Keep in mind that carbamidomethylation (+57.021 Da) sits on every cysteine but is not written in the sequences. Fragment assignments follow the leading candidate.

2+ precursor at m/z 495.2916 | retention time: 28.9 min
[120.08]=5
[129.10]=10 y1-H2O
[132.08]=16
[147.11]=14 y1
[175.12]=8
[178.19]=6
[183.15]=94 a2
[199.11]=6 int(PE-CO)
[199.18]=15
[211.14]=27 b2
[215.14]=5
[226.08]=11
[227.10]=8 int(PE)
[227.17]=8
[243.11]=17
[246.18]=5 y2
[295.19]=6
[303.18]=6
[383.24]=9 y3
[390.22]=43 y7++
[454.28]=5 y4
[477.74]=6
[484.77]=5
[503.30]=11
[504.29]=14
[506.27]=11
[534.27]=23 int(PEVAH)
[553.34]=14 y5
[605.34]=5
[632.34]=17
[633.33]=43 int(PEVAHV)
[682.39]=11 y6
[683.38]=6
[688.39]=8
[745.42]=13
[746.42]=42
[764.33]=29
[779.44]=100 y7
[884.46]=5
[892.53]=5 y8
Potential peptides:
* PLPEVAHVK 99%
PTMs: none | Chemical formula: C46H76N12O12 | Calculated mass: 988.5706 Da | Intensity explained: 60% | Backbone bonds with an ion: 8 of 8 | Protein match: Cytochrome c oxidase subunit 4 isoform 1, mitochondrial (COX4I1, P13073) | Location: 45-53 | Taxon: Homo sapiens | Termini: one end was not made by the enzyme | Residues the ladder does not order: none

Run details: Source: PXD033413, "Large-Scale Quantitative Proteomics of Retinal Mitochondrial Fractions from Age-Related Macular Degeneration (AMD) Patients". organism=Homo sapiens. The enzyme used for digestion was trypsin. Instrument = Orbitrap Fusion Lumos.